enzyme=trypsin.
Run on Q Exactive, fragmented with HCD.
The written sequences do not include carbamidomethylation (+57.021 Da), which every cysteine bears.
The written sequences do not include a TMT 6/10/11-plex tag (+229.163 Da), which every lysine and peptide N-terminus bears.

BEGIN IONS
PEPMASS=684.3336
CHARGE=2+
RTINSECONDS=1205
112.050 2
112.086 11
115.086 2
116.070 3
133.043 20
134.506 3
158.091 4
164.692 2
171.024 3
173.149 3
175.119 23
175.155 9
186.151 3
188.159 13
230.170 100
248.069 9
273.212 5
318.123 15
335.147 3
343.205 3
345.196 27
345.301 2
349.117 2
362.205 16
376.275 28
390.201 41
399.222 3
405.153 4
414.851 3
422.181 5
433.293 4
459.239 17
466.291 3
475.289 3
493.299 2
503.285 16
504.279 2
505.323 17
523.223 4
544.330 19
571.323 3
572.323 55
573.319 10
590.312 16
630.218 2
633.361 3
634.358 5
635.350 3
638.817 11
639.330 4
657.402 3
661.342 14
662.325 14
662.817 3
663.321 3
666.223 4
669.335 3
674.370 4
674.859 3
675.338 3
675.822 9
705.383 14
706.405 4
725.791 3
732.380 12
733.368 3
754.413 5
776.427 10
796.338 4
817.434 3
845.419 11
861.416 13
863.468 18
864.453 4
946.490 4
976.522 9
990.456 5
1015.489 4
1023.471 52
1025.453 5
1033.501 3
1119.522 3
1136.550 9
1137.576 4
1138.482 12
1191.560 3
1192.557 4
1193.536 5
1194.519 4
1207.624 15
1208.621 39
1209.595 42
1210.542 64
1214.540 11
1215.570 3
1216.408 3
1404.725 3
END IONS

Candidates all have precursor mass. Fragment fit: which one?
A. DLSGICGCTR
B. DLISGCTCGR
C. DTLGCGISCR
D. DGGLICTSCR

(D)
Tally of matched b and y ions: 4 for A, 5 for B, 8 for C and 12 for D.

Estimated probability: 99%
Ion assignments: [(112.086, "imm(R-NH3)"), (133.043, "imm(C(cam))"), (158.091, "y_1-NH3"), (175.119, "y_1"), (230.170, "whole tag"), (318.123, "y_2-NH3"), (335.147, "y_2"), (345.196, "b_1"), (349.117, "internal-CTS"), (405.153, "y_3-NH3"), (422.181, "y_3"), (459.239, "b_3"), (523.223, "y_4"), (544.330, "a_4"), (572.323, "b_4"), (666.223, "y_5-NH3"), (675.338, "prec-H2O^2"), (675.822, "prec-NH3^2"), (796.338, "y_6"), (946.490, "b_7"), (1015.489, "b_8-H2O"), (1023.471, "y_9"), (1033.501, "b_8"), (1193.536, "b_9")]